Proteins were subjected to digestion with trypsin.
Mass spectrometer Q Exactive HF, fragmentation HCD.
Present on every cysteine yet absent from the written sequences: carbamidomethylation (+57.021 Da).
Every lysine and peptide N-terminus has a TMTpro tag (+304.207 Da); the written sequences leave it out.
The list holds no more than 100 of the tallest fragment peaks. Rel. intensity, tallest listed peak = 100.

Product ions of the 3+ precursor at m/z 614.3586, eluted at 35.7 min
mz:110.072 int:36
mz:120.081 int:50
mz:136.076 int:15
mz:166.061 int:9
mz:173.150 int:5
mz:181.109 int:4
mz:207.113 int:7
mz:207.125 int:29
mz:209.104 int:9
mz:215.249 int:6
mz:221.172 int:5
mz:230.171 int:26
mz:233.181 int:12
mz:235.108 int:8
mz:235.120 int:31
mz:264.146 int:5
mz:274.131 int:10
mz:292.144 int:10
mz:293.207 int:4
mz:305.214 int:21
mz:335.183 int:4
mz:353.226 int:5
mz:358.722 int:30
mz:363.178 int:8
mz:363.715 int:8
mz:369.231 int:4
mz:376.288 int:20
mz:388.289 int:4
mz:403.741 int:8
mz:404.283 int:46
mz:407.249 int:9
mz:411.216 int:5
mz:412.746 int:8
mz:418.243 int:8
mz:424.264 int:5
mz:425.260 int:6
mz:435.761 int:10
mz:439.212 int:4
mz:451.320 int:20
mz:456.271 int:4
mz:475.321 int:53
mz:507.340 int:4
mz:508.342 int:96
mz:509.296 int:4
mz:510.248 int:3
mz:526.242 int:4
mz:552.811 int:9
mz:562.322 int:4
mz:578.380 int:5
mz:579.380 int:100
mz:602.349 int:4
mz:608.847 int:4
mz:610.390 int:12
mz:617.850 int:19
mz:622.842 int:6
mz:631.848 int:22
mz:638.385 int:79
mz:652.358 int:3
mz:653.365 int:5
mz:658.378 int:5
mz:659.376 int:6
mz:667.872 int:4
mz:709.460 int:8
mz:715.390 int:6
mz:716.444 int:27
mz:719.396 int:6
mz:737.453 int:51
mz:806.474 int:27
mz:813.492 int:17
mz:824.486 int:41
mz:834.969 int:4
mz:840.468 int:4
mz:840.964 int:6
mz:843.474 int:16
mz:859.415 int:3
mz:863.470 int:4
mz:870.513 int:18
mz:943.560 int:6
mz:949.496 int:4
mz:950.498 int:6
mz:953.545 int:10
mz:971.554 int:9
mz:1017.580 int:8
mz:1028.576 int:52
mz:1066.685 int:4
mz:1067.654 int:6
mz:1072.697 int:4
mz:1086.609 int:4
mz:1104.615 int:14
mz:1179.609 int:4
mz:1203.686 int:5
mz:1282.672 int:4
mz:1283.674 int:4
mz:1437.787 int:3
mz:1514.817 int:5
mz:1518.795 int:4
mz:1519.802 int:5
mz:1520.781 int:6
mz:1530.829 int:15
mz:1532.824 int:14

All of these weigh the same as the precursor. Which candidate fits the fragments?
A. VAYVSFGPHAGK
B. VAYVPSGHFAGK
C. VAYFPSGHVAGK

The answer is A.

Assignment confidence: 0.99
Interpreted peaks:
imm(H) 110.072
imm(F) 120.081
imm(Y) 136.076
int(HA-CO) 181.109
int(AY-CO) 207.113
int(PH-CO) 207.125
int(HA) 209.104
int(AY) 235.108
int(PH) 235.120
int(GPH) 292.144
cleaved tag 305.214
y4^2 358.722
int(GPHA) 363.178
a1 376.288
b1 404.283
y5^2 407.249
y6^2 435.761
int(FGPH) 439.212
y1 451.320
b2 475.321
y2 508.342
y7^2 509.296
y8^2 552.811
y3 579.380
y9^2 602.349
a3 610.390
b9-H2O^2 622.842
b9^2 631.848
b3 638.385
a4 709.460
y4 716.444
y11^2 719.396
b4 737.453
b5-H2O 806.474
y5 813.492
b5 824.486
y6 870.513
a6 943.560
b6-H2O 953.545
b6 971.554
y7 1017.580
b7 1028.576
y8-H2O 1086.609
y8 1104.615
y9 1203.686
y11 1437.787